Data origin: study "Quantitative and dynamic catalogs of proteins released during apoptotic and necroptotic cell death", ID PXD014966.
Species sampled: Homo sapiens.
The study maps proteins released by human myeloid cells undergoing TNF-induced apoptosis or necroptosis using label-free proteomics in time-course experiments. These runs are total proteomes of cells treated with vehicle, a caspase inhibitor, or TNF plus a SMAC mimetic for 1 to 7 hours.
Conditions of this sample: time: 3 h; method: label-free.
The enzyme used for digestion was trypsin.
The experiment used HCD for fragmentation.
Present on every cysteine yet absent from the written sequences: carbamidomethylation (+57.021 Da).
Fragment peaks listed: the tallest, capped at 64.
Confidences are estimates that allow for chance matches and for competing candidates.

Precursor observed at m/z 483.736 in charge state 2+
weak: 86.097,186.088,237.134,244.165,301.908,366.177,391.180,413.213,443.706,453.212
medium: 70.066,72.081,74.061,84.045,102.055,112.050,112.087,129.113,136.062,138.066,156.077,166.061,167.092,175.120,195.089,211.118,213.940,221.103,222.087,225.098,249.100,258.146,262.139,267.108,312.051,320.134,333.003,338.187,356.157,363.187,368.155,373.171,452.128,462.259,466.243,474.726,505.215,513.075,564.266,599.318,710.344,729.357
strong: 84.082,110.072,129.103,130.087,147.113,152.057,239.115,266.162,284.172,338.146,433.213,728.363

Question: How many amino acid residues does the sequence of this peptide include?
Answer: Its length is 8 residues.

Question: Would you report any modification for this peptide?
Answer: None to report.

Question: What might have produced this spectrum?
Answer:
- THEHVSEK | firm, 99%

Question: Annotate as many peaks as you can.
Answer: 72.081 [imm(V)] | 74.061 [a(1)] | 84.045 [imm(E-H2O)] | 84.082 [imm(K-NH3)] | 102.055 [imm(E)] | 110.072 [imm(H)] | 129.103 [y(1)-H2O] | 130.087 [y(1)-NH3] | 147.113 [y(1)] | 211.118 [a(2)] | 221.103 [b(2)-H2O] | 239.115 [b(2)] | 258.146 [y(2)-H2O] | 363.187 [y(3)] | 366.177 [EHV internal] | 368.155 [b(3)] | 433.213 [y(7)(2+)] | 453.212 [EHVS internal] | 462.259 [y(4)] | 474.726 [precursor-H2O(2+)] | 505.215 [b(4)] | 599.318 [y(5)] | 710.344 [y(6)-H2O] | 728.363 [y(6)]

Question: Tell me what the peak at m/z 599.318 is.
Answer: The peak at m/z 599.318 is y(5): the last 5 residues (HVSEK), charge 1+.

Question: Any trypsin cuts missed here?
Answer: There are none.

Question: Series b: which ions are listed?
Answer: b2, b3 and b4.

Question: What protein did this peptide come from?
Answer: Isoform 5 of Calpastatin (CAST, P20810-5), residues 23 to 30.